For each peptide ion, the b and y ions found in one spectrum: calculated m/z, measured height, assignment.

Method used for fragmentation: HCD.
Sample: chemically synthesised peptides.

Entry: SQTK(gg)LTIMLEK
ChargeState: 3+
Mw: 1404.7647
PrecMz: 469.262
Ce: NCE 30
masses: [147.113,216.098,260.644,276.155,280.145,317.146,317.186,336.687,367.709,387.211,389.239,520.280,545.320,559.283,595.844,633.364,672.367,734.412,773.415,847.496,886.499]
heights: [21,54,5,31,3,9,3,1,1,4,48,100,8,7,14,61,9,57,10,28,3]
label: ["y(1)","b(2)","y(4)^2","y(2)","b(4)^2","b(3)","y(5)^2","b(5)^2","y(6)^2","b(6)^2","y(3)","y(4)","y(8)^2","b(4)","y(9)^2","y(5)","b(5)","y(6)","b(6)","y(7)","b(7)"]

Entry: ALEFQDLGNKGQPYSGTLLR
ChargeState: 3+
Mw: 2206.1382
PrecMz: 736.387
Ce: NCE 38
masses: [175.119,185.128,288.203,314.171,453.756,502.335,559.356,610.343,646.388,695.875,752.418,809.452,809.931,906.504,988.473,1034.563,1091.584,1173.590,1219.679,1333.722,1390.744]
heights: [17,43,2,17,2,2,13,3,34,4,2,19,2,100,1,11,38,1,7,2,7]
label: ["y(1)","b(2)","y(2)","b(3)","y(8)^2","y(4)","y(5)","y(11)^2","y(6)","y(13)^2","y(14)^2","y(7)","y(15)^2","y(8)","b(9)","y(9)","y(10)","b(11)","y(11)","y(12)","y(13)"]

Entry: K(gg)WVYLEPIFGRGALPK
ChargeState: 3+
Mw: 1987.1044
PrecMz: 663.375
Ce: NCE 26
masses: [147.113,244.166,423.253,429.224,592.843,649.385,691.356,698.431,730.917,780.451,804.440,816.438,845.499,872.980,873.490,933.483,1055.636]
heights: [5,25,4,24,7,16,14,5,63,100,8,15,7,25,42,16,14]
label: ["y(1)","y(2)","y(8)^2","b(2)","y(11)^2","y(12)^2","b(4)","y(7)","y(13)^2","y(14)^2","b(5)","b(13)^2","y(8)","b(14)^2","y(15)^2","b(6)","y(10)"]

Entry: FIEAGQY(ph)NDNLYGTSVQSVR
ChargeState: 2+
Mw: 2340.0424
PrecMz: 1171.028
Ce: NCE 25
masses: [175.119,261.160,361.219,390.202,489.278,588.346,675.378,776.426,833.448,889.349,940.912,976.431,996.511,1040.952,1109.595,1223.638,1338.665,1345.546,1452.708,1508.609,1695.737]
heights: [18,6,30,7,27,7,36,11,100,7,26,32,74,22,11,23,9,21,22,9,7]
label: ["y(1)","b(2)","y(3)","b(3)","y(4)","y(5)","y(6)","y(7)","y(8)","b(7)","y(16)^2","y(17)^2","y(9)","y(18)^2","y(10)","y(11)","y(12)","b(11)","y(13)","b(12)","y(14)"]

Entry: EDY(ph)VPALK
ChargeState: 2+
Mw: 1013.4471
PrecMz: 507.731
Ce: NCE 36
masses: [147.113,245.077,260.197,331.234,428.287,488.106,527.355,587.175,770.385,885.412]
heights: [25,4,37,18,100,6,9,2,6,3]
label: ["y(1)","b(2)","y(2)","y(3)","y(4)","b(3)","y(5)","b(4)","y(6)","y(7)"]

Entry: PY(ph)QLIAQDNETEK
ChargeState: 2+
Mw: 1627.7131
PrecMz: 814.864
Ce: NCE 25
masses: [147.113,276.155,341.090,377.203,469.148,506.246,582.232,620.289,695.316,735.316,766.354,863.374,894.412,934.411,1009.439,1047.495,1123.482,1160.579,1252.525,1288.638,1482.615,1531.668]
heights: [5,4,24,8,33,1,59,14,56,17,19,19,8,100,8,31,1,19,3,13,3,3]
label: ["y(1)","y(2)","b(2)","y(3)","b(3)","y(4)","b(4)","y(5)","b(5)","y(6)","b(6)","y(7)","b(7)","y(8)","b(8)","y(9)","b(9)","y(10)","b(10)","y(11)","b(12)","y(12)"]

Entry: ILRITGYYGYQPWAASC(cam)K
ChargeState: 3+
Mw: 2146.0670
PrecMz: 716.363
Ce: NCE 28
masses: [147.113,307.143,383.277,394.175,410.195,465.213,519.293,536.250,597.408,600.824,654.430,664.854,722.329,817.493,819.382,947.440,980.556,1037.578,1110.504,1167.525,1200.641,1328.700]
heights: [2,4,2,10,29,19,6,16,3,2,3,2,10,21,100,7,16,41,2,3,16,13]
label: ["y(1)","y(2)","b(3)","y(3)","y(7)^2","y(4)","b(9)^2","y(5)","b(5)","b(10)^2","b(6)","b(11)^2","y(6)","b(7)","y(7)","y(8)","b(8)","b(9)","y(9)","y(10)","b(10)","b(11)"]